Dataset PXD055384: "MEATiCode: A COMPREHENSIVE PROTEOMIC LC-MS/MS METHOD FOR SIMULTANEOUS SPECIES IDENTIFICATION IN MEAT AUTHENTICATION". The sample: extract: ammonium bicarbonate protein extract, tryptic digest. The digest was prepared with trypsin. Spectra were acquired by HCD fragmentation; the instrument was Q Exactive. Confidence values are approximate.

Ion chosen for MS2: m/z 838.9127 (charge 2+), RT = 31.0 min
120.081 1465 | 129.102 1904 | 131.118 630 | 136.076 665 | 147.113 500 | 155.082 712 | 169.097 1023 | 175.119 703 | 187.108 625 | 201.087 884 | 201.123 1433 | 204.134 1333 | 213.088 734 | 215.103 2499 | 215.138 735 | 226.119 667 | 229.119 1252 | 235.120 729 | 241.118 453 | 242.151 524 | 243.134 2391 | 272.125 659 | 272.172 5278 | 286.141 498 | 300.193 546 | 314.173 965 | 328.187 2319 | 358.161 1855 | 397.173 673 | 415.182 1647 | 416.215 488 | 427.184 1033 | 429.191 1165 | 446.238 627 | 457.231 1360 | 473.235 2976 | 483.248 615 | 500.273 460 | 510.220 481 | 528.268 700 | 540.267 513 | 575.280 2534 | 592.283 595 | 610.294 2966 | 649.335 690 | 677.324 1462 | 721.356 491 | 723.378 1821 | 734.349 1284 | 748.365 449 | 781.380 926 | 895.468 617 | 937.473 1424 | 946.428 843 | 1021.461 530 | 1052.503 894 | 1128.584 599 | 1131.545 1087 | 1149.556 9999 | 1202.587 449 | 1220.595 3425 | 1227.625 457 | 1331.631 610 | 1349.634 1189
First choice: VDVDVPDVDVHGPEGK, probability 0.99
Formula: C72H113N19O27
Monoisotopic mass: 1675.8053 Da
Precursor error: +3.3 ppm
Share of listed intensity explained: 35%
Protein match: AHNAK nucleoprotein (LOC116217780, A0A803XSN5)
Taxon: Meleagris gallopavo
Observed mass: 1675.811 Da
Peak labels: [(1149.556, "y11+"), (575.280, "y11++"), (215.103, "b2+"), (129.102, "y1-H2O+"), (723.378, "y7+"), (937.473, "y9+"), (204.134, "y2+"), (429.191, "b4+"), (1131.545, "y11-H2O+"), (427.184, "int(DVPD)"), (314.173, "b3+"), (1052.503, "y10+"), (528.268, "b5+"), (187.108, "a2+"), (147.113, "y1+"), (500.273, "a5+")]